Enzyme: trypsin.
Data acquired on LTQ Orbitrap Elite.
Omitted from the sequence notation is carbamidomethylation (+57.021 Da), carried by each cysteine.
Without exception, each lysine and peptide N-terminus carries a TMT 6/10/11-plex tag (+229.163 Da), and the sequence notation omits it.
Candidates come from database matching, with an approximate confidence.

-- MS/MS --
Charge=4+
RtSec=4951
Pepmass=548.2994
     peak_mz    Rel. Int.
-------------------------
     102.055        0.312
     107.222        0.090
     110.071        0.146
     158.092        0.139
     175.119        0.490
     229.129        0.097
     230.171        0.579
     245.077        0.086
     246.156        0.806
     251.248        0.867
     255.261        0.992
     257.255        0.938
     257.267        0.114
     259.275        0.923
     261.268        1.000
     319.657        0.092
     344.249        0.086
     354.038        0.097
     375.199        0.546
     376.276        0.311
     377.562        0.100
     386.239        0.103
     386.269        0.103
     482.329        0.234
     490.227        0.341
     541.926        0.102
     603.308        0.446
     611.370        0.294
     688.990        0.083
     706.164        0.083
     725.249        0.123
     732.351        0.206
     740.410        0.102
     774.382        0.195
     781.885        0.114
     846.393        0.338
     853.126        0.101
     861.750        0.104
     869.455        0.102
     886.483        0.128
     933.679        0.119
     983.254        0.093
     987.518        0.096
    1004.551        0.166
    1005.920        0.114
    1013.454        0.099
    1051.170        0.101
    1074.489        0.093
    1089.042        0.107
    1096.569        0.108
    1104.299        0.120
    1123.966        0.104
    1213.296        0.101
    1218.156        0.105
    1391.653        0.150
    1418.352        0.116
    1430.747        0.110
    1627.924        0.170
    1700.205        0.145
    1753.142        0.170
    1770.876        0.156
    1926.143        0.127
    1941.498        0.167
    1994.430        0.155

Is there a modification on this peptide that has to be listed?
Modifications to report: none.

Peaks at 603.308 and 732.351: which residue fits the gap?
The separation is 129.043, consistent with glutamate (E) at residue mass 129.043.

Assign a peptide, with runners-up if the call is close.
#1 RIEEETKNELDEAR, 0.99

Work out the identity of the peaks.
ion	m/z
y_1	175.119
y_2	246.156
y_3	375.199
y_4	490.227
y_5	603.308
y_6	732.351
y_7	846.393
b_1	386.269
b_5	886.483
y_1-17	158.092
y_2-17	229.129
b_2-17	482.329
b_3-17	611.370
b_4-17	740.410
b_5-17	869.455
imm E	102.055
intact tag	230.171

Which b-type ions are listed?
b1 and b5.

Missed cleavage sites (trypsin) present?
2, C-terminal to R1 and K7.